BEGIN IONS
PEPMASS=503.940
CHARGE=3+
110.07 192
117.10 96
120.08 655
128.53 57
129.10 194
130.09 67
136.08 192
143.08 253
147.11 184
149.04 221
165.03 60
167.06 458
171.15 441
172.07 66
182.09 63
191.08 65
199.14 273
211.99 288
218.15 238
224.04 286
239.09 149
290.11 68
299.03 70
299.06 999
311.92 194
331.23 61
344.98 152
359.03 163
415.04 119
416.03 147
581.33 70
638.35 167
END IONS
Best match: VVVQGFGNAGSYLAK (strong)
Theoretical neutral mass: 1508.7987 Da | Cleavages seen: 5 of 14 | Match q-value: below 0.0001 | Source protein: Cryptic catabolic NAD-specific glutamate dehydrogenase GudB (gudB, P50735) | Location: 227-241 | Species: Bacillus subtilis | Measured neutral mass: 1508.798 Da | Order taken from the database: V3-A9, S11-L13
Assignments:
120.08  F immonium
129.10  y1-H2O
130.09  y1-NH3
136.08  Y immonium
147.11  y1
171.15  a2
199.14  b2
218.15  y2
581.33  y5
638.35  y6

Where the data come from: The material is from Bacillus subtilis subsp. subtilis str. 168. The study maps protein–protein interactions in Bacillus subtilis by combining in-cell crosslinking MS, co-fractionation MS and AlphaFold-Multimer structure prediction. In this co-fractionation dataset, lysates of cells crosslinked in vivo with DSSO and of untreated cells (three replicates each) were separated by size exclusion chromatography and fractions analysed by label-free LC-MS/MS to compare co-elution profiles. Proteins were proteolysed with trypsin. The measurements were made on Q Exactive.